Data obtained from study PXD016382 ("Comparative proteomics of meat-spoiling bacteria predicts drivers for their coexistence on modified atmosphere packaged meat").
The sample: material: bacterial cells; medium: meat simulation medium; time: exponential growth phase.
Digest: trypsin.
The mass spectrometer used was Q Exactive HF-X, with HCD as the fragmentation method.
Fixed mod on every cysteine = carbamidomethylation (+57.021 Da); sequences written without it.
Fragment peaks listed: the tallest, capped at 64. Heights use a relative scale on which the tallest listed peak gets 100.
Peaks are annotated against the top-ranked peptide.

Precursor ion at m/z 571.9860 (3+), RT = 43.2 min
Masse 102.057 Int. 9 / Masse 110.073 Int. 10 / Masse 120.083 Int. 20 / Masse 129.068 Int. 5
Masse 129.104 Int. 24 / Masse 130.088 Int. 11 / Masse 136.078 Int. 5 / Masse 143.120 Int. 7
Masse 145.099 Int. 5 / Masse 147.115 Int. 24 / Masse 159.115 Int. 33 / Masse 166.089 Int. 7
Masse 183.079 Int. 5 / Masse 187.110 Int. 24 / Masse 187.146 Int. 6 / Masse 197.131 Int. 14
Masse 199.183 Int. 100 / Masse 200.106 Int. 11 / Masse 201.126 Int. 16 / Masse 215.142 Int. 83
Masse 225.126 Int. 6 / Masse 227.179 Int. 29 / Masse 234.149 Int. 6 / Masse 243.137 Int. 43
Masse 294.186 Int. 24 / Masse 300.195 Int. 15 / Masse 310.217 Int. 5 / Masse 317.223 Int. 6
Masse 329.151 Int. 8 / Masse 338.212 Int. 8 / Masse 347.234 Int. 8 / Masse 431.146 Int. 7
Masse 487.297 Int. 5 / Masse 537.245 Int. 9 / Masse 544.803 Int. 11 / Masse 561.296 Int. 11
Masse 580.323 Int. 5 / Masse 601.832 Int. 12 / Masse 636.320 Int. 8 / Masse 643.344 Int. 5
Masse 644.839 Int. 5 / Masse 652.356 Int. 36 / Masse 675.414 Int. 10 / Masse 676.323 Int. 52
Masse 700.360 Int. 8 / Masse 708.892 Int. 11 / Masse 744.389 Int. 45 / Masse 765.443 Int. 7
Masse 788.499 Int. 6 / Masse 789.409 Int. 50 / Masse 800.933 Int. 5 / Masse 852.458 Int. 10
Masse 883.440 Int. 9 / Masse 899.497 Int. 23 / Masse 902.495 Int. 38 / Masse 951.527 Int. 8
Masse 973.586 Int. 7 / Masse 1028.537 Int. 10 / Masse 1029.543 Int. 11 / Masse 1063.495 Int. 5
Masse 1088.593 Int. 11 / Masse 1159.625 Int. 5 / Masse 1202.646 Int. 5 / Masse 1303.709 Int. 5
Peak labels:
147.115	y1
294.186	y2
852.458	y7
951.527	y8
1088.593	y9
544.803	y9++
1159.625	y10
580.323	y10++
644.839	y11++
744.389	y13++
800.933	y14++
227.179	b2
129.104	y1-H2O
130.088	y1-NH3
636.320	y11-NH3++
700.360	y12-NH3++
199.183	a2
329.151	int(AQE)
102.057	Imm-E
110.073	Imm-H
120.083	Imm-F
Possible identities:
1. LIAQEAHVNETTIFK (prob. 99%)
Mods: none
Formula: C77H124N20O24
Monoisotopic mass: 1712.9097 Da
Intensity explained: 37%
Backbone bonds with an ion: 9 of 14
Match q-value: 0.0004
Precursor neutral mass: 1712.936 Da
Likely co-fragmented peptide: EIIIDEDAVK, 2+, precursor 572.82. Ions: b2 243.137, y3 317.223, y5 561.296, y6 676.323, y7 789.409, y8 902.495